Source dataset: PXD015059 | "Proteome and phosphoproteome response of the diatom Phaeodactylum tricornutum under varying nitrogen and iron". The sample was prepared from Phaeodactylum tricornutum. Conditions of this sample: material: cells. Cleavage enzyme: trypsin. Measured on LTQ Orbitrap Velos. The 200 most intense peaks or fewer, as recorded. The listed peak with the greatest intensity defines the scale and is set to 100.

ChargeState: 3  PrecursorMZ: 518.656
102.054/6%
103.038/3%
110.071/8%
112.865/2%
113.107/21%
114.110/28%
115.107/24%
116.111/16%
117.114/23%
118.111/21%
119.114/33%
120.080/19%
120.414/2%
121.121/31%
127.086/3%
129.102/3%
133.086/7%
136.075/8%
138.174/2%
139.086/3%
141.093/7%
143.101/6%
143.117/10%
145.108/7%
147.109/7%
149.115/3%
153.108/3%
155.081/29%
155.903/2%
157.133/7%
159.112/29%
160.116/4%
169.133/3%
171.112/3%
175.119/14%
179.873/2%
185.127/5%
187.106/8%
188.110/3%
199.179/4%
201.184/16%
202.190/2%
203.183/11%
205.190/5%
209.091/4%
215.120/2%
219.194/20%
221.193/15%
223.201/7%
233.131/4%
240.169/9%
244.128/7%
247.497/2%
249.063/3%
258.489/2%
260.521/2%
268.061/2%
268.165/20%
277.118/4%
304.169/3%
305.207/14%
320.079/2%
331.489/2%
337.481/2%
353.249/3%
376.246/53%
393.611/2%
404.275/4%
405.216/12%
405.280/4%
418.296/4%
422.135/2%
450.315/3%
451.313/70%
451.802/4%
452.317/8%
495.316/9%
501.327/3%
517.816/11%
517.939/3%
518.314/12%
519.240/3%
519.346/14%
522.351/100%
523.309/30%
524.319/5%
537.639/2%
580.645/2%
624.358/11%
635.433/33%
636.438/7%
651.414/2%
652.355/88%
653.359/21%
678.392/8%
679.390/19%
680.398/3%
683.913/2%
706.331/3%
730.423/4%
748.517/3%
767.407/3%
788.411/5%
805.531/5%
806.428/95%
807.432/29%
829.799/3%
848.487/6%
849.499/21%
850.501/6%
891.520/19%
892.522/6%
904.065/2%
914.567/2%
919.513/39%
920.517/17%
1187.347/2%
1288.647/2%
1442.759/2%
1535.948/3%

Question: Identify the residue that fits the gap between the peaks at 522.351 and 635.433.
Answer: Spacing 113.082 -> leucine or isoleucine (L/I), residue mass 113.084.

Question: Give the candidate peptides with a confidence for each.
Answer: {"[iTRAQ8plex]-AFEPGLLAK[iTRAQ8plex]": "99%"}

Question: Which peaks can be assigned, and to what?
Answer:
- 522.351: y2
- 806.428: b5
- 652.355: b3
- 451.313: y1
- 376.246: b1
- 919.513: b6
- 119.114: reporter
- 635.433: y3
- 121.121: reporter
- 523.309: b2
- 807.432: b5 M+1
- 155.081: int. PG
- 114.110: reporter
- 115.107: reporter
- 117.114: reporter
- 653.359: b3 M+1
- 118.111: reporter
- 113.107: reporter
- 268.165: int. PGL
- 891.520: a6
- 920.517: b6 M+1
- 116.111: reporter
- 624.358: a3
- 143.117: int. GL-CO
- 495.316: a2
- 452.317: y1 M+1
- 157.133: int. LA-CO
- 636.438: y3 M+1
- 102.054: immonium E
- 892.522: a6 M+1
- 788.411: b5-H2O
- 805.531: y5
- 185.127: int. LA
- 451.802: y6 2+
- 277.118: int. FE
- 171.112: int. GL
- 127.086: int. PG-CO
- 748.517: y4

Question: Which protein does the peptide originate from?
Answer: Mg-protoporphyrin IX chelatase (chlI, A0A6B9XTZ5), residues 134 to 142.